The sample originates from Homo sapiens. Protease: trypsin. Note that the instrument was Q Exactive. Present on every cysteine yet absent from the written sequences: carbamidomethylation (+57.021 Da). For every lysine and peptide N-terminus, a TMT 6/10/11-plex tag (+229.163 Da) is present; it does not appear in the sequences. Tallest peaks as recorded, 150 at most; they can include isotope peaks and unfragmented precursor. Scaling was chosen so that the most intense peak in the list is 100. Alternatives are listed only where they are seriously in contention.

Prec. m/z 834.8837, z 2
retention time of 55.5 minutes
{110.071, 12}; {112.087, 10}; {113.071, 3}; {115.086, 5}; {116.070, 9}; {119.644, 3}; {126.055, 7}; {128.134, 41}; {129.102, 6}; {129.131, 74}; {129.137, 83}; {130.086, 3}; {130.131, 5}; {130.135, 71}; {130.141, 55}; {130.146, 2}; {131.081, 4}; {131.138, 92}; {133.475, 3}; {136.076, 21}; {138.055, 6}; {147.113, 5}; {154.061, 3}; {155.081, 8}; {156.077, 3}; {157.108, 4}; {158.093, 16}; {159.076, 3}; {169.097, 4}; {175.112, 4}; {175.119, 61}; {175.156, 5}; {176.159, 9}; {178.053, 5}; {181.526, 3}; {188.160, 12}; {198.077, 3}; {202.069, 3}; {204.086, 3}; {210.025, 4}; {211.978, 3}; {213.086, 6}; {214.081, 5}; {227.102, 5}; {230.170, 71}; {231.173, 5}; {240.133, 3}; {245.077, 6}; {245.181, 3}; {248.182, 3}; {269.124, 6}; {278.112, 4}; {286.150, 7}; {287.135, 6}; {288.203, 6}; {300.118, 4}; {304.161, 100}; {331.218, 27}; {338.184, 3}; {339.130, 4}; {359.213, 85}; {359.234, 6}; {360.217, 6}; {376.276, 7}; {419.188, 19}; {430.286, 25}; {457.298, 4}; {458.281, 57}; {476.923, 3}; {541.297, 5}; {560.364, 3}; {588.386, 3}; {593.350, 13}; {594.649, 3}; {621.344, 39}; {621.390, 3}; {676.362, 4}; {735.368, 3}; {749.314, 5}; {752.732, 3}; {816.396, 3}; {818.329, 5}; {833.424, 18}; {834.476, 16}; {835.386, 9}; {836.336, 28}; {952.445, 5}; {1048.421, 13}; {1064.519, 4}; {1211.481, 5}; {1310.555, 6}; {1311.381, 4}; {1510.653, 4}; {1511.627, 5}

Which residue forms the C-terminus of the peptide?
Arginine, R.

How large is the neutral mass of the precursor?
A neutral mass of 1667.753 Da follows from (m/z − 1.00728) × 2.

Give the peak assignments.
112.087: immonium R-NH3 | 128.134: reporter | 129.131: reporter | 129.137: reporter | 130.131: reporter | 130.135: reporter | 130.141: reporter | 130.146: reporter | 131.081: int. SA-CO | 131.138: reporter | 136.076: immonium Y | 157.108: y1-H2O | 158.093: y1-NH3 | 159.076: int. SA | 175.119: y1 | 213.086: int. PD | 230.170: whole tag | 231.173: whole tag iso1 | 245.077: int. DE | 286.150: y2-H2O | 287.135: y2-NH3 | 300.118: int. PDS | 304.161: y2 | 331.218: a1 | 359.213: b1 | 360.217: b1 iso1 | 419.188: y3 | 430.286: a2 | 458.281: b2 | 593.350: a3 | 621.344: b3 | 818.329: y8-H2O | 1048.421: y10 | 1064.519: b8 | 1211.481: y11 | 1310.555: y12

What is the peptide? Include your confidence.
- EVYPDSGSADDER (firm, 99%)

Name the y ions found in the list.
y1, y2, y3, y10, y11 and y12.